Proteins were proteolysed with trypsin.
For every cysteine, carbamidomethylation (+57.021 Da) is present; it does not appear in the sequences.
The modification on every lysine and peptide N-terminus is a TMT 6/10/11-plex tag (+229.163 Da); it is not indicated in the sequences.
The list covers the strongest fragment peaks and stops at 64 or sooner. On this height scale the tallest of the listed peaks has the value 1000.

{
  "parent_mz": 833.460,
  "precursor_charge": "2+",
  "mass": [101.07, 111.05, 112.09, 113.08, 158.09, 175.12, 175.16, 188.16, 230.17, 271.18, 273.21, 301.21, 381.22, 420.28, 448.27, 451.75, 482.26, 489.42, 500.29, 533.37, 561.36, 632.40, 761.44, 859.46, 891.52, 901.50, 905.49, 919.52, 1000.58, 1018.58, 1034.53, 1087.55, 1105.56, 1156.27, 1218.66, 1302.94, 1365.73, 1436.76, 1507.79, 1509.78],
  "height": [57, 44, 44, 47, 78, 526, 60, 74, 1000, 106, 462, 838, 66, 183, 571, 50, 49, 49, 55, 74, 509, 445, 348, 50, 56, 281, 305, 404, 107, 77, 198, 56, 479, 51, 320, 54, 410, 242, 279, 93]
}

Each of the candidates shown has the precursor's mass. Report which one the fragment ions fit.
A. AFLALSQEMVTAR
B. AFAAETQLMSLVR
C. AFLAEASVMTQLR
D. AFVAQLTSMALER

Answer: C (AFLAEASVMTQLR). b and y ions matched in the spectrum: 9 for A, 5 for B, 13 for C and 5 for D.

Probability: 0.99
Peaks accounted for: {"immonium Q": 101.07, "immonium R-NH3": 112.09, "y1-NH3": 158.09, "y1": 175.12, "whole tag": 230.17, "y2-NH3": 271.18, "a1": 273.21, "b1": 301.21, "a2": 420.28, "b2": 448.27, "y4-NH3": 500.29, "a3": 533.37, "b3": 561.36, "b4": 632.40, "b5": 761.44, "b7-H2O": 901.50, "y8": 905.49, "b7": 919.52, "b8-H2O": 1000.58, "b8": 1018.58, "y9": 1034.53, "y10-H2O": 1087.55, "y10": 1105.56, "y11": 1218.66, "y12": 1365.73}